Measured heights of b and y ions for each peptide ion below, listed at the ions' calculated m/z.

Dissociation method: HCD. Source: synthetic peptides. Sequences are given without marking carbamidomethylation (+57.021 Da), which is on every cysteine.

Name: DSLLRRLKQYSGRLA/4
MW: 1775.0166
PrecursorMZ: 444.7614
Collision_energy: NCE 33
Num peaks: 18
203.066 4 b2
203.139 2 y2
252.150 3 y5^2
333.682 2 y6^2
370.896 5 b9^3
371.222 5 b6^2
416.262 100 y4
425.251 6 b10^3
427.764 1 b7^2
454.261 3 b11^3
487.632 6 y12^3
491.811 26 b8^2
503.294 75 y5
525.326 23 y13^3
554.337 24 y14^3
555.841 17 b9^2
637.372 1 b10^2
666.357 18 y6

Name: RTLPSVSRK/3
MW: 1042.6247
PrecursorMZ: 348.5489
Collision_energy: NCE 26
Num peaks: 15
147.113 2 y1
195.627 2 y3^2
234.650 4 b4^2
245.161 5 y4^2
258.156 17 b2
278.166 2 b5^2
303.214 2 y2
337.203 29 y6^2
371.240 100 b3
390.246 51 y3
449.267 5 b8^2
489.314 35 y4
555.325 30 b5
576.346 51 y5
673.399 13 y6

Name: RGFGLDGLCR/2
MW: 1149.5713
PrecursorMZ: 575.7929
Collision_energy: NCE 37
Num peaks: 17
175.119 38 y1
214.130 2 b2
323.669 3 b6^2
335.150 5 y2
361.198 2 b3
418.220 5 b4
505.255 100 y4
531.304 11 b5
620.282 8 y5
646.331 60 b6
703.352 30 b7
733.366 3 y6
790.388 10 y7
816.436 19 b8
937.456 8 y8
976.467 6 b9
994.477 24 y9

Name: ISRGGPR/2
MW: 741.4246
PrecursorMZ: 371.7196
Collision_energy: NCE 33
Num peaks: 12
175.119 82 y1
201.123 14 b2
271.662 14 y5^2
272.172 11 y2
315.178 43 y6^2
329.193 11 y3
357.224 21 b3
386.215 100 y4
414.246 4 b4
471.267 50 b5
568.320 25 b6
629.348 4 y6

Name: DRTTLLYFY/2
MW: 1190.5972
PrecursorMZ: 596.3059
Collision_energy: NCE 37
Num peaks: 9
182.081 37 y1
272.135 3 b2
329.150 35 y2
373.183 1 b3
474.231 5 b4
587.315 33 b5
700.399 100 b6
863.462 84 b7
1010.531 10 b8

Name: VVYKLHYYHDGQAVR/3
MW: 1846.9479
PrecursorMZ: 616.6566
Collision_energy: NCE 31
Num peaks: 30
175.119 14 y1
199.144 32 b2
345.224 5 y3
362.207 2 b3
391.699 23 y7^2
452.258 2 b7^2
473.230 6 y8^2
490.302 1 b4
530.305 39 y5
533.790 1 b8^2
554.762 14 y9^2
602.319 5 b9^2
603.386 4 b5
623.292 41 y10^2
645.331 36 y6
659.833 4 b10^2
679.834 40 y11^2
740.445 5 b6
743.881 31 y12^2
752.373 3 b12^2
782.390 27 y7
787.891 3 b13^2
825.413 100 y13^2
874.947 16 y14^2
903.509 3 b7
945.454 23 y8
1066.572 4 b8
1108.517 21 y9
1245.576 9 y10
1358.660 2 y11